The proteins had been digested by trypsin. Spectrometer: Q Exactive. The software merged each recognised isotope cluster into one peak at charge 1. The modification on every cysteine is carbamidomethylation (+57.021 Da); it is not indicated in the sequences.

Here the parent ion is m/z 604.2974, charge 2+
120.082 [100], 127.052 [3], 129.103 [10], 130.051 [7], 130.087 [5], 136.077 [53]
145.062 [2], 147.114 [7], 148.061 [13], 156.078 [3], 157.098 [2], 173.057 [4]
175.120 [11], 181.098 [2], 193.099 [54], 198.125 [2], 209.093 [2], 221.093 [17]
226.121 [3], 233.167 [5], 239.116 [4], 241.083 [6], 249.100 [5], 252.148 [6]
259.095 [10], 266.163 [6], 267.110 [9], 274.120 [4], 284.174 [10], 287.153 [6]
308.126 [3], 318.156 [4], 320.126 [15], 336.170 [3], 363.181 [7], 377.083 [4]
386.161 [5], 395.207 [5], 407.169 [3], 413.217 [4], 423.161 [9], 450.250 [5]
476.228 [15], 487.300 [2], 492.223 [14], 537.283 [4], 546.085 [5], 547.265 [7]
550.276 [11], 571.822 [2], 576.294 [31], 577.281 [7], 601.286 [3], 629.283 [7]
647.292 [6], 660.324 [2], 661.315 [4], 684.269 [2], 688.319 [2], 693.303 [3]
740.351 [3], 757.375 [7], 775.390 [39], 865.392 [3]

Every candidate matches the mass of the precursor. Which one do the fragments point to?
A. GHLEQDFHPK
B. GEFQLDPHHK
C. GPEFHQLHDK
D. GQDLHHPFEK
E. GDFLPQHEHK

(E)
Looking at matched b and y ions, we get 1 for A, 2 for B, 1 for C, 2 for D and 7 for E.

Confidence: confident, 99%
Assignments: 120.08 immonium F; 129.10 y1-H2O; 130.09 y1-NH3; 145.06 a2; 147.11 y1; 173.06 b2; 266.16 y2-H2O; 284.17 y2; 320.13 b3; 363.18 internal PQH; 395.21 y3-H2O; 413.22 y3; 492.22 internal PQHE; 550.28 y4; 629.28 internal PQHEH; 660.32 y5-H2O; 661.32 y5-NH3; 757.38 y6-H2O; 775.39 y6